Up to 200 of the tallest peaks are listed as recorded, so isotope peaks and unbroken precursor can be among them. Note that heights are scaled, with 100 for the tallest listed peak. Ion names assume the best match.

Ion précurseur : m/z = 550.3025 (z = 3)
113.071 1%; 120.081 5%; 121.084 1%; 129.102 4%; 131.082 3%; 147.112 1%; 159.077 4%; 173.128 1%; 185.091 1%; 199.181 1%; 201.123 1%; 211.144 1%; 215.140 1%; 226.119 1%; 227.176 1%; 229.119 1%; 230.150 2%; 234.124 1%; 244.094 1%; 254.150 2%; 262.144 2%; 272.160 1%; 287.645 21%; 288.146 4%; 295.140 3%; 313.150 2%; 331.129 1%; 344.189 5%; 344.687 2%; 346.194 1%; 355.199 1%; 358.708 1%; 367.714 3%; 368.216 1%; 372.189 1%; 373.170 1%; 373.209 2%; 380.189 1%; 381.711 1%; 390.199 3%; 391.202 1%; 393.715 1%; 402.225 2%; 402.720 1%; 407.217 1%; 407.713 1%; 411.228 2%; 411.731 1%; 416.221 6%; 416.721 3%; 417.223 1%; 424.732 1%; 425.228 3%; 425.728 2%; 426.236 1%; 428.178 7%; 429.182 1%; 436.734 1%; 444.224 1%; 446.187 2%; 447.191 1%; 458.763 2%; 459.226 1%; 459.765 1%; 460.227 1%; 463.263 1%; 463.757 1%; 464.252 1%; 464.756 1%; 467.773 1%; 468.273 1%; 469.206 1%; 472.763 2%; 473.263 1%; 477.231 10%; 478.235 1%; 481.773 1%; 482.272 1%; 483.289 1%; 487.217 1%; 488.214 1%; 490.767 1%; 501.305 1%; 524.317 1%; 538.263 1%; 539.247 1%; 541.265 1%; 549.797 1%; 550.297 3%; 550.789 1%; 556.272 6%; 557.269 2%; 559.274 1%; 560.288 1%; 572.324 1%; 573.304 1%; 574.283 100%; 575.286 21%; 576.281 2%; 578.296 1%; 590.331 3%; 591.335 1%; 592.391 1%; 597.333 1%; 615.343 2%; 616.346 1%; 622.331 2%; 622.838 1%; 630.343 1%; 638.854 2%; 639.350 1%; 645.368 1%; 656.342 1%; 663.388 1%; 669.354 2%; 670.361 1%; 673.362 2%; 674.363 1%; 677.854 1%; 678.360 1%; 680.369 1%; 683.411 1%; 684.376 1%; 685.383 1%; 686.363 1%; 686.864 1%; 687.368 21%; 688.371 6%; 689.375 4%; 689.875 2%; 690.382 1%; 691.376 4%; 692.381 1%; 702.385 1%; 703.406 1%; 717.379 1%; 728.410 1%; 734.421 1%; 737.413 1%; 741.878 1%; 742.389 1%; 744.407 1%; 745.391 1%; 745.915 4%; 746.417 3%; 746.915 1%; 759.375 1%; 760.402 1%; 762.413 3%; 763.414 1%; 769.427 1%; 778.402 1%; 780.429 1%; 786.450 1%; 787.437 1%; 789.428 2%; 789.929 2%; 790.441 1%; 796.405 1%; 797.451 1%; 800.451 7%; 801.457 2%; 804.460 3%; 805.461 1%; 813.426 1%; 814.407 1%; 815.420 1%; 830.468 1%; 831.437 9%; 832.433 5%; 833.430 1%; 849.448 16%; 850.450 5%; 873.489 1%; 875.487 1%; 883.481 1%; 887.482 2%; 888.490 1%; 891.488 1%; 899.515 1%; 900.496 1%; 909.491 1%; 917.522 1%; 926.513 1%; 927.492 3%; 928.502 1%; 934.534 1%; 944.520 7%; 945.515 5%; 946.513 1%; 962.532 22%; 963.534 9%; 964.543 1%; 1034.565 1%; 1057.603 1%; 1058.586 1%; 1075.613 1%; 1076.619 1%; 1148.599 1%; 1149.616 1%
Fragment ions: Imm-F (120.081) | Imm-F 13C (121.084) | y1-H2O (129.102) | a2 (131.082) | y1 (147.112) | b2 (159.077) | internal SL-CO (173.128) | internal PS (185.091) | internal IL-CO (199.181) | internal SL (201.123) | internal LP (211.144) | internal LT (215.140) | internal IL (227.176) | internal TK (230.150) | internal QD (244.094) | b3-H2O (254.150) | b3 (272.160) | y5^2 (287.645) | y5^2 13C (288.146) | internal PSQ-H2O (295.140) | internal PSQ (313.150) | y6^2 (344.189) | y6^2 13C (344.687) | b4-H2O (355.199) | y3-H2O (372.189) | y3-NH3 (373.170) | b4 (373.209) | b7^2 (381.711) | y3 (390.199) | y3 13C (391.202) | b8-H2O^2 (416.221) | b8-H2O^2 13C (416.721) | b8-H2O^2 13C2 (417.223) | b8^2 (425.228) | b8^2 13C (425.728) | internal LPSQ (426.236) | internal PSQD (428.178) | internal PSQD 13C (429.182) | b9-H2O^2 (472.763) | b9-H2O^2 13C (473.263) | y4 (477.231) | y4 13C (478.235) | b9^2 (481.773) | b5-H2O (483.289) | b5 (501.305) | y5-H2O (556.272) | y5 (574.283) | y5 13C (575.286) | b6-H2O (597.333) | b6 (615.343) | b6 13C (616.346) | y11^2 (638.854) | y11^2 13C (639.350) | y6-H2O (669.354) | y6-H2O 13C (670.361) | y12-H2O^2 (680.369) | y6 (687.368) | y6 13C (688.371) | y6 13C2 (689.375) | y6 13C3 (690.382) | a7 (734.421) | b7-H2O (744.407) | b7-NH3 (745.391) | y13^2 (745.915) | y13^2 13C (746.417) | y13^2 13C2 (746.915) | b7 (762.413) | b7 13C (763.414) | y14-H2O^2 (780.429) | y14^2 (789.428) | y14^2 13C (789.929) | y7 (800.451) | y7 13C (801.457) | b8-H2O (831.437) | b8-H2O 13C (832.433) | b8-H2O 13C2 (833.430) | b8 (849.448) | b8 13C (850.450) | y8 (887.482) | y8 13C (888.490) | a9 (934.534) | b9-H2O (944.520) | b9-H2O 13C (945.515) | b9-H2O 13C2 (946.513) | b9 (962.532) | b9 13C (963.534) | b9 13C2 (964.543) | b10-H2O (1057.603) | b10-NH3 (1058.586) | b10 (1075.613) | b10 13C (1076.619) | y10 (1148.599)
Candidate: ASLTKNFSILPSQDK
Confidence: secure, 99%
Lower-ranked matches: none
Mods: none
Molecular formula: C73H121N19O24
Mass error: +1.5 ppm
Cleavages seen: 13 of 14
Neutral mass: 1647.886 Da

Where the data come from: Experimental condition: run type: standard. Ions fragmented via HCD. Sample: chemically synthesised peptides.